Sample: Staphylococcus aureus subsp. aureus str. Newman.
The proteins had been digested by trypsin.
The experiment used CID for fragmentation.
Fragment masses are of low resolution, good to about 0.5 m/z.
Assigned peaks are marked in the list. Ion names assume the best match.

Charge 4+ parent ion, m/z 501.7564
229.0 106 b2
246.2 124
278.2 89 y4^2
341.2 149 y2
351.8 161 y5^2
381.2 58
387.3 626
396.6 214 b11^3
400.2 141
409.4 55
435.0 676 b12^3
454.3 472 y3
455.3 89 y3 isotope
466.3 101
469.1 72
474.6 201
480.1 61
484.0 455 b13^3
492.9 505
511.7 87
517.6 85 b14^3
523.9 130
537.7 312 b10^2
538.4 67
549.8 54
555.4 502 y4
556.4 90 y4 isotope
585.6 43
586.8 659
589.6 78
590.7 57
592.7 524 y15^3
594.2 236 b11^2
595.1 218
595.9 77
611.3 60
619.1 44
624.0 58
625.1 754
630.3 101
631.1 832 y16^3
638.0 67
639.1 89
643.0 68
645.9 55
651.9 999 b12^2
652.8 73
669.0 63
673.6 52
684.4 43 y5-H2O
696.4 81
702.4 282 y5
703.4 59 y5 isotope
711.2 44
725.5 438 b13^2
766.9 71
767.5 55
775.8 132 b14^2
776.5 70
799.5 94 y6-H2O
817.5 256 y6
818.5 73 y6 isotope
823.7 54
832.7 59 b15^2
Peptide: IDAGEHK[Label:13C(6)15N(2)]EDALDFTLWK[Label:13C(6)15N(2)]
Confidence in the match: 0.99
PTMs: a heavy SILAC label on K7 and a heavy SILAC label on K17
Elemental formula: C78[13C]12H134N18[15N]4O29
Calculated monoisotopic mass: 2002.9971 Da
Precursor mass error: -0.3 ppm
Bonds covered: 8 of 16
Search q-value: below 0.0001
Protein: Cysteine--tRNA ligase (cysS, A6QEI2)
Location: 168-184
Species: Staphylococcus aureus